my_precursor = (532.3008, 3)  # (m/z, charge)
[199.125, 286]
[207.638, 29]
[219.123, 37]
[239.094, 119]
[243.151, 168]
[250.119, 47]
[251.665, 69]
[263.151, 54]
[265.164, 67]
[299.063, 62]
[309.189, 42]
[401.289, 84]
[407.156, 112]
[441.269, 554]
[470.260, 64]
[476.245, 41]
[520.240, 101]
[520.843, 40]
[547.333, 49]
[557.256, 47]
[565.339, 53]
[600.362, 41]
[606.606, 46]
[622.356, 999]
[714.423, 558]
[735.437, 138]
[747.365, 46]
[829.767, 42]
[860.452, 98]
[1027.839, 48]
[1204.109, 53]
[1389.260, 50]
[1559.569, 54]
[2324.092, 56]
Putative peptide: NYEILNLIGYALAK (prob. 90%)
Formula: C75H119N17O21; Calculated monoisotopic mass: 1593.8766 Da; Matched intensity: 38%; Bond coverage: 6 of 13; Observed mass: 1593.881 Da
Ion assignments:
565.339,y5+
622.356,y6+
735.437,y7+
407.156,b3+
520.240,b4+
747.365,b6+
860.452,b7+
250.119,a2+
470.260,int(EILN)

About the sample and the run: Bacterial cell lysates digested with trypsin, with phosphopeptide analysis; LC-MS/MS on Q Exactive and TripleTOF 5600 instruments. The protease here was trypsin.